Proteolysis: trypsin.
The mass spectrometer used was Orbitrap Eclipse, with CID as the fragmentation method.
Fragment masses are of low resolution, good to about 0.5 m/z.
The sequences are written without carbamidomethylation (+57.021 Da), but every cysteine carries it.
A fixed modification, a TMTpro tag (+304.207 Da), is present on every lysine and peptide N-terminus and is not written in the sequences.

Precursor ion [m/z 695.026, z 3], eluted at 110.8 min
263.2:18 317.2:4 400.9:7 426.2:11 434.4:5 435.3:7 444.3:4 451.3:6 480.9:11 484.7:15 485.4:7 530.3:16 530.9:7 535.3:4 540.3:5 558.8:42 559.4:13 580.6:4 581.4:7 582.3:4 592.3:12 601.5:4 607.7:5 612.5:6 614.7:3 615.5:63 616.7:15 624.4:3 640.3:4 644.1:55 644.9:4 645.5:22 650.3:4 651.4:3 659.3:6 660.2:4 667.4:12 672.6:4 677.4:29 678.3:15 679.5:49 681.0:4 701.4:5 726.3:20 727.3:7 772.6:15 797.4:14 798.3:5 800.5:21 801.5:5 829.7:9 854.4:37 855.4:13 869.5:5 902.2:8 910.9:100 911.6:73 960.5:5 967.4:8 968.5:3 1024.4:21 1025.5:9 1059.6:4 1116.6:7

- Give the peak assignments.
    263.2 y2
  426.2 y3
  540.3 y4
  726.3 y5
  797.4 y6
  854.4 y7
  967.4 y8
  1024.4 y9
  434.4 b1
  701.4 b4
  800.5 b5
  960.5 b6
  480.9 b6²⁺
  1059.6 b7
  530.3 b7²⁺
  1116.6 b8
  558.8 b8²⁺
  615.5 b9²⁺
  644.1 b10²⁺
  679.5 b11²⁺
  772.6 b12²⁺
  829.7 b13²⁺
  910.9 b14²⁺
  902.2 b14-H2O²⁺
  727.3 y5 iso1
  798.3 y6 iso1
  801.5 b5 iso1
  855.4 y7 iso1
  968.5 y8 iso1
  1025.5 y9 iso1

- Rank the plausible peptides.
  1) EPLGVCVGIGAWNYPF [99%]